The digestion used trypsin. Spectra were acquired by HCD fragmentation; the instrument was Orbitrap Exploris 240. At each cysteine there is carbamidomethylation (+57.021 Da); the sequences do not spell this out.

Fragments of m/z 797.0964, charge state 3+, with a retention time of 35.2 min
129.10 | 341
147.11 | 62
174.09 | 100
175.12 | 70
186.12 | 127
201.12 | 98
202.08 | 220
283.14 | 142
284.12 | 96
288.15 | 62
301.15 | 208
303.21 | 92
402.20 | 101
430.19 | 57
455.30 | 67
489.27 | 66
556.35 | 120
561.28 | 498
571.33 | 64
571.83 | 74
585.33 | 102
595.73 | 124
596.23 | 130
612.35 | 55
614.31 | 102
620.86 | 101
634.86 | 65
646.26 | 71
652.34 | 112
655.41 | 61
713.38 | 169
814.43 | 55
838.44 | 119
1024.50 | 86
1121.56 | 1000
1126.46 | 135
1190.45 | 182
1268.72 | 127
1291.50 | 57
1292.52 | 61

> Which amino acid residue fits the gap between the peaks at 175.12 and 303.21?
The residue matching the gap of 128.09 is lysine (K), residue mass 128.09.

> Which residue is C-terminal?
It is arginine (R).

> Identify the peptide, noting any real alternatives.
GKEDALVTKNLVPGESVYGEKR
How sure: 0.98
Other contenders: nothing close

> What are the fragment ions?
175.12: y1 | 186.12: b2 | 201.12: internal VT | 303.21: y2 | 402.20: a4 | 430.19: b4 | 455.30: internal KNLV | 489.27: y4 | 561.28: y10 2+ | 585.33: b11 2+ | 614.31: b6 | 634.86: b12 2+ | 652.34: y5 | 713.38: b7 | 814.43: b8 | 838.44: y7 | 1024.50: y9 | 1121.56: y10 | 1268.72: b12

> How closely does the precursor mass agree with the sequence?
The calculated m/z equals 797.0956; accordingly, the error equals +1.0 ppm.

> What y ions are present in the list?
y1, y2, y4, y5, y7, y9 and y10.

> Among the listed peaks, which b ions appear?
b2, b4, b6, b7, b8, b11 and b12.